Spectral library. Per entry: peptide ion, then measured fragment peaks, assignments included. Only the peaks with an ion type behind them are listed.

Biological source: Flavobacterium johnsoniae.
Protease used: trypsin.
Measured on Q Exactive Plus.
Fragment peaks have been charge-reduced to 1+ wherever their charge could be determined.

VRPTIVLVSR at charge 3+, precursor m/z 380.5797
- 86.097 10000 imm. L/I
- 120.080 4336 b2-NH3(2+)
- 175.119 2302 y1
- 185.164 1257 int. IV-CO
- 213.160 1035 int. IV
- 262.149 1119 y2
- 361.218 5156 y3
- 454.270 1469 b4
- 474.305 8945 y4
- 539.364 2563 a5
- 567.362 4370 b5
- 666.429 1888 b6
Reliability: secure, 99%